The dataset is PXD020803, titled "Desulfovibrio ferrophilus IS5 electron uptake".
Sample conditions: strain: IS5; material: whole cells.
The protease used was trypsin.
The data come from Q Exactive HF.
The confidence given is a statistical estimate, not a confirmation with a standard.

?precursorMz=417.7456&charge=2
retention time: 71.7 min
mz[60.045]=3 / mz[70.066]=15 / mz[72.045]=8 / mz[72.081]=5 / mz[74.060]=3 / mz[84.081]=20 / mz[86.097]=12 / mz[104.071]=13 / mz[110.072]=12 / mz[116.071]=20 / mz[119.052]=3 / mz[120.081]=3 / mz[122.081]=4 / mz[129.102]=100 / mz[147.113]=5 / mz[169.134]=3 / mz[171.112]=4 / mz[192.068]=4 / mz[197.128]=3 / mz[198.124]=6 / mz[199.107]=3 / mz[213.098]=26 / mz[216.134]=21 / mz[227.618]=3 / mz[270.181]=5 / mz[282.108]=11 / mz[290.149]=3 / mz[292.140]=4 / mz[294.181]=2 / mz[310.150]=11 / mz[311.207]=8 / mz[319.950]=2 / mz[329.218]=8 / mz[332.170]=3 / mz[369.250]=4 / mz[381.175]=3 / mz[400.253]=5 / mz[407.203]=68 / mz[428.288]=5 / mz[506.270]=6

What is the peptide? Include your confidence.
1) SKLVPPHG (confidence 0.99)

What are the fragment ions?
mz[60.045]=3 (a1+) / mz[70.066]=15 (P immonium) / mz[72.045]=8 (?) / mz[72.081]=5 (V immonium) / mz[74.060]=3 (?) / mz[84.081]=20 (K-NH3 immonium) / mz[86.097]=12 (L/I immonium) / mz[104.071]=13 (?) / mz[110.072]=12 (H immonium) / mz[116.071]=20 (?) / mz[119.052]=3 (?) / mz[120.081]=3 (?) / mz[122.081]=4 (?) / mz[129.102]=100 (?) / mz[147.113]=5 (?) / mz[169.134]=3 (internal VP-CO) / mz[171.112]=4 (?) / mz[192.068]=4 (?) / mz[197.128]=3 (internal VP) / mz[198.124]=6 (b2-H2O+) / mz[199.107]=3 (b2-NH3+) / mz[213.098]=26 (y2+) / mz[216.134]=21 (b2+) / mz[227.618]=3 (?) / mz[270.181]=5 (?) / mz[282.108]=11 (?) / mz[290.149]=3 (?) / mz[292.140]=4 (y3-H2O+) / mz[294.181]=2 (internal VPP) / mz[310.150]=11 (y3+) / mz[311.207]=8 (b3-H2O+) / mz[319.950]=2 (?) / mz[329.218]=8 (b3+) / mz[332.170]=3 (internal PPH) / mz[369.250]=4 (?) / mz[381.175]=3 (?) / mz[400.253]=5 (?) / mz[407.203]=68 (y4+) / mz[428.288]=5 (b4+) / mz[506.270]=6 (y5+)

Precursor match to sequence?
Calculation gives m/z 417.7452, hence an error of +0.8 ppm.

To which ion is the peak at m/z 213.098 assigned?
The signal at m/z 213.098 is annotated y2+: the last 2 residues (HG), charge 1+.

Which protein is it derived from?
sulfate adenylyltransferase (DFE_2054, A0A2Z6B005), residues 2 to 9.

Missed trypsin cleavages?
The enzyme failed to cut after K2, giving a count of 1.